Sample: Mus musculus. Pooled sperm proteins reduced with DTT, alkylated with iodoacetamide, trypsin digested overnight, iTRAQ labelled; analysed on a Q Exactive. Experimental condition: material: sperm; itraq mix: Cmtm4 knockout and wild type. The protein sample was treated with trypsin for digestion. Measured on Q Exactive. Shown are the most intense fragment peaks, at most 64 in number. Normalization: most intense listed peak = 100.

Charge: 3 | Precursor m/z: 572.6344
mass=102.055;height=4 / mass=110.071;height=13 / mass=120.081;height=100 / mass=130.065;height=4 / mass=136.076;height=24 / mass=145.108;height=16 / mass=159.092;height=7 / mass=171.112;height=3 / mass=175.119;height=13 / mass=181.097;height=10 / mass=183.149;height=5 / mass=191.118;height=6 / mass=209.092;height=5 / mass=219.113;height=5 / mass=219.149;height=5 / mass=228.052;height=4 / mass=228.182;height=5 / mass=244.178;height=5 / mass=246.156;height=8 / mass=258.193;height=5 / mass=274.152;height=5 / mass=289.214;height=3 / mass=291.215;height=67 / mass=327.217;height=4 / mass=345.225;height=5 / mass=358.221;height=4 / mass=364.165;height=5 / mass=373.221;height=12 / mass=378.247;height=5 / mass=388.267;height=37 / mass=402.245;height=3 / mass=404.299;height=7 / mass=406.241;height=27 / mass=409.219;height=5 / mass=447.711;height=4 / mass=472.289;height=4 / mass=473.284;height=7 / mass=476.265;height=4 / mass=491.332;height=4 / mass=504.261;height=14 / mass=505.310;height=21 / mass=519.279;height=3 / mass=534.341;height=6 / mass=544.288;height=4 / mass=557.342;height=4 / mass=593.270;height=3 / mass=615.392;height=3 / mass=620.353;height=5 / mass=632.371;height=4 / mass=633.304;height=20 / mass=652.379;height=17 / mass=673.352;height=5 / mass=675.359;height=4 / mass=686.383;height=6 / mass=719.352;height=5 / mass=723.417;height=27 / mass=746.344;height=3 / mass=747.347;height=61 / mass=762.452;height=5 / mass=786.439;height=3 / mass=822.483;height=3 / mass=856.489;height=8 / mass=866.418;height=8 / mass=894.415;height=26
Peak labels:
  291.215 y1 +K(+144.10)
  406.241 y2 +D
  505.310 y3 +V
  652.379 y4 +F
  723.417 y5 +A
  822.483 y6 +V
  274.152 b1 +(+144.10)-T(+27.99)
  373.221 b2 +V
  504.261 b3 +M
  633.304 b4 +E
  747.347 b5 +N
  894.415 b6 +F
  246.156 a1
  345.225 a2
  476.265 a3
  719.352 a5
  866.418 a6
  171.112 internal-VA
  191.118 internal-AF-CO
  219.113 internal-AF
  102.055 imm E
  120.081 imm F
  145.108 intact tag
Putative peptide: (+144.10)-T(+27.99)VMENFVAFVDK(+144.10) (0.85)
Mods: an iTRAQ 4-plex tag on the N-terminus, formylation on T1 and an iTRAQ 4-plex tag on K12
Mass error: -1.8 ppm
Cleavages seen: 11 of 11
Protein's organism: Bos taurus
Observed mass: 1714.881 Da
Stretches of unproven order: none